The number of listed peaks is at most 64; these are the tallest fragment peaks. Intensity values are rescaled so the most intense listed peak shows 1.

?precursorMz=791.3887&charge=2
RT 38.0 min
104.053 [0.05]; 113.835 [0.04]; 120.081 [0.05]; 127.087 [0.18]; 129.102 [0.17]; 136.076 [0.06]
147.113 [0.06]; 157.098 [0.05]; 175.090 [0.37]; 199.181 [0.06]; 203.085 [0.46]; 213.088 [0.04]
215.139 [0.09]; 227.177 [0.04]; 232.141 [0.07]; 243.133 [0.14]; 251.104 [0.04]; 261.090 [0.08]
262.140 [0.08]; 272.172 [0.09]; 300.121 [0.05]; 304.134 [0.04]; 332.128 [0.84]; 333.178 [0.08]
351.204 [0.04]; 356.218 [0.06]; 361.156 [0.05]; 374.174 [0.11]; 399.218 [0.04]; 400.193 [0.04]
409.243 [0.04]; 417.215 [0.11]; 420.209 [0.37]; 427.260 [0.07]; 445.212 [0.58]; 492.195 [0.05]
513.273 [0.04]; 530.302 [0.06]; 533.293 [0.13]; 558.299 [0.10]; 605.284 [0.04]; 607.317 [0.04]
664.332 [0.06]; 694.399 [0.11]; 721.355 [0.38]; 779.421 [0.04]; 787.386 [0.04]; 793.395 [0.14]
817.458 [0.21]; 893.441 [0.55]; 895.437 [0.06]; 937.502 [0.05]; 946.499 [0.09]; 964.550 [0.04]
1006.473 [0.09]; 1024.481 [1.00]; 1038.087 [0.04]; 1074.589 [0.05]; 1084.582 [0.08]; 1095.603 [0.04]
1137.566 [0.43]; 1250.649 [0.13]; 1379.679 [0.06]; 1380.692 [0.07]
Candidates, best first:
1. AMELIMTAGMISADK, probability 99%
Precursor error: +1.0 ppm
Cleavages seen: 12 of 14
Source protein: Enoyl-CoA hydratase (Celly_1624, F0RAA4)
Measured neutral mass: 1580.763 Da
Order taken from the database: A1-M2, T7-A8
Ion assignments:
- 147.11: y(1)
- 262.14: y(2)
- 333.18: y(3)
- 420.21: y(4)
- 533.29: y(5)
- 664.33: y(6)
- 721.36: y(7)
- 893.44: y(9)
- 1024.48: y(10)
- 1137.57: y(11)
- 1250.65: y(12)
- 203.09: b(2)
- 332.13: b(3)
- 445.21: b(4)
- 558.30: b(5)
- 129.10: y(1)-H2O
- 1006.47: y(10)-H2O
- 175.09: a(2)
- 304.13: a(3)
- 417.22: a(4)
- 530.30: a(5)
- 199.18: int(LI-CO)
- 215.14: int(EL-CO)
- 227.18: int(LI)
- 243.13: int(EL)
- 261.09: int(ME)
- 356.22: int(ELI)
- 361.16: int(MTAG)
- 374.17: int(MEL)
- 104.05: imm. M
Probable second peptide in the scan: SPDFEELKLQLKEPIIFDGR [z=3] - y(2) 232.14, b(3) 300.12, y(5) 607.32, y(7) 817.46, y(8) 946.50, y(9) 1074.59

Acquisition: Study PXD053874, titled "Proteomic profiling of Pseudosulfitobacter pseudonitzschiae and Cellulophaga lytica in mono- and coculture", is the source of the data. Species in the dataset: Cellulophaga lytica and Pseudosulfitobacter pseudonitzschiae. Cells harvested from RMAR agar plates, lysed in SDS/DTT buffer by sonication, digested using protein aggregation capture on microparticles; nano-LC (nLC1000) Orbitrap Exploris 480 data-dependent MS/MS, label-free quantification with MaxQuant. Recorded for this sample: material: cells from agar colonies; medium: RMAR agar (1.2% agar). The peptides result from digestion with trypsin. Instrument: Orbitrap Exploris 480 (fragmentation by HCD).